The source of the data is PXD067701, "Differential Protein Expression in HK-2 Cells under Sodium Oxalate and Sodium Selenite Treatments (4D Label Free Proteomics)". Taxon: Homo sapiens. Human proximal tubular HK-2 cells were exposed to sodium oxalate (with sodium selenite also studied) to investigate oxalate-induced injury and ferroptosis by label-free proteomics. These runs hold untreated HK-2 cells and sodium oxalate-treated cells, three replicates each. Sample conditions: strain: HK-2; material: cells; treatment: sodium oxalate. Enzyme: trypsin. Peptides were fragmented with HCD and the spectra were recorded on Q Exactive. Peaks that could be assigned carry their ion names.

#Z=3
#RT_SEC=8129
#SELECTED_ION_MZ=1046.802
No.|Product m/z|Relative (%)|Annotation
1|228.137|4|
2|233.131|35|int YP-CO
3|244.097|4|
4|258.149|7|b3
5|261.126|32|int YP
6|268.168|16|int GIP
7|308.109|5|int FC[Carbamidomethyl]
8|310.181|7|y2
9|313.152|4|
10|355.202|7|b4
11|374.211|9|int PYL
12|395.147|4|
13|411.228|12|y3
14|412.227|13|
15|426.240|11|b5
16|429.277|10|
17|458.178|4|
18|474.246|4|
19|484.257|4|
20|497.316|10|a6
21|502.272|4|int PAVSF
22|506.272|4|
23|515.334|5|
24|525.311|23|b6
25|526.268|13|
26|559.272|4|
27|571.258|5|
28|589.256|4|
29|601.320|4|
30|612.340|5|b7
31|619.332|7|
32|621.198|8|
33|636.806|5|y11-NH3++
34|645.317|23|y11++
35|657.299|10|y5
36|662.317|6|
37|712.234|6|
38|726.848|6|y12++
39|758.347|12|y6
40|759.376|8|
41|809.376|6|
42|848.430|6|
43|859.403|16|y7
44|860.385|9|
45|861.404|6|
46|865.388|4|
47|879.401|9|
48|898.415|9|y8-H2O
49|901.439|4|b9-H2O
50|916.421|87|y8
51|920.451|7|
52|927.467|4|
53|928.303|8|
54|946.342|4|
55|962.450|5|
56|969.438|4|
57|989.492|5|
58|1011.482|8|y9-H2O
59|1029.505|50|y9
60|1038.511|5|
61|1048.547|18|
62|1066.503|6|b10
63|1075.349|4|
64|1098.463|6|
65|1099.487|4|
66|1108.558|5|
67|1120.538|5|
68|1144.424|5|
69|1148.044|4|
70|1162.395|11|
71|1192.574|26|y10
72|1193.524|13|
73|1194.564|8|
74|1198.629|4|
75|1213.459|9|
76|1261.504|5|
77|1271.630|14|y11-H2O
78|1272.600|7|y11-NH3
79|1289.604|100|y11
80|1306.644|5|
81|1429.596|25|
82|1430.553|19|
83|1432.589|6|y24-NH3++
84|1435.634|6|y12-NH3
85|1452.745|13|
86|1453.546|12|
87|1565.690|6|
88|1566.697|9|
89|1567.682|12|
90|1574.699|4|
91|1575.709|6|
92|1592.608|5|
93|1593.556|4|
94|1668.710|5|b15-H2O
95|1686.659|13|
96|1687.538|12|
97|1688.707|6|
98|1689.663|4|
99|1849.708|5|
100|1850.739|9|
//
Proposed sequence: SGIPAVSFC[Carbamidomethyl]FC[Carbamidomethyl]EDTDYPYLGTTMDTYK, very high
Elemental formula: C139H200N30O47S3
Calculated mass: 3137.3344 Da
Backbone bonds with an ion: 16 of 26
Source protein: Transferrin receptor protein 1 (TFRC, P02786)
Residues: 548-574
Measured neutral mass: 3137.384 Da
Specificity: one end was not made by the enzyme
Residues the ladder does not order: S1-I3, F8-F10, C11-D15, M23-D24, Y26-K27